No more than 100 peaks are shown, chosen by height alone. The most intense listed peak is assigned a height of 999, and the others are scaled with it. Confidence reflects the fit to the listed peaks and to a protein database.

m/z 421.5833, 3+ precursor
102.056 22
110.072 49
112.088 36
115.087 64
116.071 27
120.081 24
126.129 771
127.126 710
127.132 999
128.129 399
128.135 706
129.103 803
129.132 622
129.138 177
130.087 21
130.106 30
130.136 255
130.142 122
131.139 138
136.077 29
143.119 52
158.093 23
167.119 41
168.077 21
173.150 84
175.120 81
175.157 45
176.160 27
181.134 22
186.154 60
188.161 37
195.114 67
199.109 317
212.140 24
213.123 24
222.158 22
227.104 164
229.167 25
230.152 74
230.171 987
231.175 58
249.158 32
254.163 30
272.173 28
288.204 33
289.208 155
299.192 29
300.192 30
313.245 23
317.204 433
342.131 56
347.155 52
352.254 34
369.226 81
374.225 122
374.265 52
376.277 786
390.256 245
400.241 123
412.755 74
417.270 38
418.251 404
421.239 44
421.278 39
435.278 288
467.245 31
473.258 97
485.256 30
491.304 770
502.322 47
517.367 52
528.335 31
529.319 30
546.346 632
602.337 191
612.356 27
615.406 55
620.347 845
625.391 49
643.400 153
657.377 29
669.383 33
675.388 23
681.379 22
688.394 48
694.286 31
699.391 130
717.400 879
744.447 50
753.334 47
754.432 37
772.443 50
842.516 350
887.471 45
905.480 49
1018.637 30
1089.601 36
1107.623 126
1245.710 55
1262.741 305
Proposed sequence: STK[+229.1629]PEDK[+229.1629], probability 90%
PTMs: a TMT 6/10/11-plex tag on K3 and a TMT 6/10/11-plex tag on K7 | Precursor mass error: -0.2 ppm | Bonds covered: 4 of 6 | Source protein: ABC-type transporter, periplasmic component: FeTfamily (H16_A0759, Q0KDL4) | Taxon: Cupriavidus necator | Stretches of unproven order: S1-K3
Annotation: {"127.132": "reporter", "230.171": "tag ion", "717.400": "y4", "620.347": "y3", "376.277": "y1", "126.129": "reporter", "491.304": "y2", "127.126": "reporter", "128.135": "reporter", "546.346": "b3", "129.132": "reporter", "128.129": "reporter", "199.109": "PE-CO internal", "1262.741": "prec", "130.136": "reporter", "602.337": "y3-H2O", "129.138": "reporter", "227.104": "PE internal", "643.400": "b4", "131.139": "reporter", "699.391": "y4-H2O", "130.142": "reporter", "231.175": "tag ion M+1", "342.131": "PED internal", "615.406": "a4", "744.447": "a5", "772.443": "b5", "625.391": "b4-H2O", "887.471": "b6", "754.432": "b5-H2O", "528.335": "b3-H2O", "529.319": "b3-NH3", "102.056": "immonium E"}

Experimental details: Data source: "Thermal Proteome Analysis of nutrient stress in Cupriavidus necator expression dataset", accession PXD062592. Organism of origin: Cupriavidus necator H16. The sample: strain: H16; material: cells. Protease used: trypsin. Spectra were acquired on Q Exactive. These are deconvoluted peaks, so an ion of higher charge, the precursor included, can appear at its 1+ m/z.